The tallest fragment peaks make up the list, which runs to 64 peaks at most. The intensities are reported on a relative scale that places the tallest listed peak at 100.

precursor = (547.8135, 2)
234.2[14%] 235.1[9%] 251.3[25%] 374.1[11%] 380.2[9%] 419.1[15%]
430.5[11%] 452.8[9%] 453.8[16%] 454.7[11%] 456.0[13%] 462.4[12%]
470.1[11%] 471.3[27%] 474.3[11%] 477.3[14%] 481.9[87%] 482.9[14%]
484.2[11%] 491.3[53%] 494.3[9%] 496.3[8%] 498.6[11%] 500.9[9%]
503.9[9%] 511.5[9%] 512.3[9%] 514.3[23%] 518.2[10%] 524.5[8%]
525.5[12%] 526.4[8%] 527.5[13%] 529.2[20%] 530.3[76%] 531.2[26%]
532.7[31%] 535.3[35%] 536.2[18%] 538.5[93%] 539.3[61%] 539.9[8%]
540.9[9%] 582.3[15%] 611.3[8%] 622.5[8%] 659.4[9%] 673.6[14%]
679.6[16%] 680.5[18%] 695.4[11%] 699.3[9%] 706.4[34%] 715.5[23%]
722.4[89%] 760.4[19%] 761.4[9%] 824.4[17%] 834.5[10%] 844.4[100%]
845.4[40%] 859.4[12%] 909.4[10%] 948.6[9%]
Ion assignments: {"251.3": "b2", "374.1": "y3", "380.2": "b3", "491.3": "y8^2+", "538.5": "precursor-H2O^2+", "622.5": "b5", "715.5": "y6", "834.5": "b7", "844.4": "y7", "845.4": "y7 13C", "948.6": "b8"}
Best match: LHELEVLNK (confident)
Molecular formula: C49H83N13O15
Calculated monoisotopic mass: 1093.6132 Da
Mass error: -0.6 ppm
Share of listed intensity explained: 28%
Bond coverage: 7 of 8
Precursor neutral mass: 1093.612 Da
Order not fixed by the main ion series: L4-E5

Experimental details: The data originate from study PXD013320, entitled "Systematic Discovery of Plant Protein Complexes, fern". The sample was sourced from Ceratopteris richardii. Sample details: run type: fraction series; material: frond extract; extract: native extract, size exclusion chromatography. Protein digestion was performed with trypsin. Which instrument? Orbitrap Fusion. Expect fragment mass errors of up to 0.5 m/z.